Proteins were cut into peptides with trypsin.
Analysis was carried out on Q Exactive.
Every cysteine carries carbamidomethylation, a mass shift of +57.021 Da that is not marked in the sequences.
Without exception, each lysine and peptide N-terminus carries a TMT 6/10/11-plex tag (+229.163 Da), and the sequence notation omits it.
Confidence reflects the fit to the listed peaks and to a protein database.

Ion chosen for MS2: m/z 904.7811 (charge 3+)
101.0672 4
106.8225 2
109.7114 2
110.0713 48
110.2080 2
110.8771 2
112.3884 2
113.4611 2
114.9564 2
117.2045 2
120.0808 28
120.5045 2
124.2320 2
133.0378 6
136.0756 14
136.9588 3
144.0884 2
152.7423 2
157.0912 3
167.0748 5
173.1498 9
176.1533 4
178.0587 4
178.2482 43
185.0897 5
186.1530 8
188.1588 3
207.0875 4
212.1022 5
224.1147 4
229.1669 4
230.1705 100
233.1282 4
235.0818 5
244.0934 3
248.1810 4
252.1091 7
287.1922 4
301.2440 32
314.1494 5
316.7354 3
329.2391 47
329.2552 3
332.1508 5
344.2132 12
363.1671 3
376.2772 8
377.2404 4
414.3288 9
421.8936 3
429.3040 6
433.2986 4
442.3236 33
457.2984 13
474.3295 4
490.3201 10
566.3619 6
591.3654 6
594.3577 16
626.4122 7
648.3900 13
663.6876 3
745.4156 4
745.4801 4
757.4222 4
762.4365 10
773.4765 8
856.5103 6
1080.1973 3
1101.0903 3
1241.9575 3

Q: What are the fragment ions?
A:
110.0713	immonium H
120.0808	immonium F
224.1147	internal NH-CO
230.1705	cleaved tag
244.0934	internal AGD
252.1091	internal NH
301.2440	a1
329.2391	b1
363.1671	internal FTN
376.2772	y1
414.3288	a2
433.2986	y2
442.3236	b2
490.3201	y3
591.3654	y4
626.4122	b4
648.3900	y5
745.4801	a5
762.4365	y6
773.4765	b5
856.5103	b6-CH4SO

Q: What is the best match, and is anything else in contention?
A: VIPSFM[+15.9949]CQAGDFTNHNGTGGK, confident

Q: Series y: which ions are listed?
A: y1, y2, y3, y4, y5 and y6.

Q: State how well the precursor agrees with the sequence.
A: The calculated value is m/z 904.7807, and the resulting error is +0.5 ppm.

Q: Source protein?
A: Peptidyl-prolyl cis-trans isomerase F, mitochondrial (PPIF, P30405), residues 98 to 118.

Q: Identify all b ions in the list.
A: b1, b2, b4 and b5.